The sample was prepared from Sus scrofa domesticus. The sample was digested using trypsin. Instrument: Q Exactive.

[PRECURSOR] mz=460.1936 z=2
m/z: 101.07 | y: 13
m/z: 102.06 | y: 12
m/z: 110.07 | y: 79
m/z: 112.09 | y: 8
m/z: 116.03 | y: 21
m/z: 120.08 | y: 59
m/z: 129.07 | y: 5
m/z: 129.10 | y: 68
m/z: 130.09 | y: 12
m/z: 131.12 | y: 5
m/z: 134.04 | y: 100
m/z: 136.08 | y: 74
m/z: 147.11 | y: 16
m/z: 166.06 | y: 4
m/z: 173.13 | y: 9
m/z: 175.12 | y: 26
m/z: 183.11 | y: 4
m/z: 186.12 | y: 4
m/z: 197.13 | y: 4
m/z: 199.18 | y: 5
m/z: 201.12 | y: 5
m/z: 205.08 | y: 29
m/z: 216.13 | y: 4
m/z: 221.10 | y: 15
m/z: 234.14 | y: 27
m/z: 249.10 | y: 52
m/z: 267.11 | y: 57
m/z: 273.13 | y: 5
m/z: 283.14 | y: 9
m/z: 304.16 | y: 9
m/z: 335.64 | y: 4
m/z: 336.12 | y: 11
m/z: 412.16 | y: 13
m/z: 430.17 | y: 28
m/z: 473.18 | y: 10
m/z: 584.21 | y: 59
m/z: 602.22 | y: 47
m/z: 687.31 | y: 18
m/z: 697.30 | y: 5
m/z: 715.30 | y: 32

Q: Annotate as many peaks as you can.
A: a1 102.06 | imm. H 110.07 | y1-H2O 116.03 | y1 134.04 | imm. Y 136.08 | y2 205.08 | b2-H2O 249.10 | b2 267.11 | int. YGD 336.12 | b3-H2O 412.16 | b3 430.17 | int. HYGD 473.18 | b5-H2O 584.21 | b5 602.22 | a6 687.31 | b6-H2O 697.30 | b6 715.30

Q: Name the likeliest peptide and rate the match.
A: EHYGDLAD
Chance of being right: 99%

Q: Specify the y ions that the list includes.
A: y1 and y2.

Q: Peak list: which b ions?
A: b2, b3, b5 and b6.